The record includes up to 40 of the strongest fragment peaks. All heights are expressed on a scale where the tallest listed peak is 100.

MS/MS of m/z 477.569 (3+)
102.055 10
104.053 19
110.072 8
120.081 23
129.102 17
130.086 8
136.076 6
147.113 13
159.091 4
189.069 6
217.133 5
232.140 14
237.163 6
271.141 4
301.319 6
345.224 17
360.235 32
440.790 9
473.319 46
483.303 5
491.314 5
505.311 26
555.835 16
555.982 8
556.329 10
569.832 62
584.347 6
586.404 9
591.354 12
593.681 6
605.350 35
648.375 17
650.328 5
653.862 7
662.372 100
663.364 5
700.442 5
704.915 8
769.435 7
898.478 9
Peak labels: 147.113 y1 +K, 769.435 y6, 898.478 y7 +E, 650.328 y11^2, 189.069 b2 +MG, 129.102 y1-H2O, 130.086 y1-NH3, 102.055 imm E, 104.053 imm M, 120.081 imm F
ID: MGVNMETARFFK (prob. 0.90)
Molecular formula: C63H99N17O17S2
Monoisotopic mass: 1429.6846 Da
Cleavages seen: 5 of 11
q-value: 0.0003
Neutral mass: 1429.685 Da

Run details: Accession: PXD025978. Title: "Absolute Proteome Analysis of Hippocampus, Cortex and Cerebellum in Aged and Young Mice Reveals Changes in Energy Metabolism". The origin of the sample is Mus musculus. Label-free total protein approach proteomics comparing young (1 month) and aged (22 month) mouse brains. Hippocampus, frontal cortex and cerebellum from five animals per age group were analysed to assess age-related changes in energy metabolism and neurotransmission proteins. The digest was prepared with trypsin. Tandem mass spectra were obtained on Q Exactive HF by means of HCD fragmentation.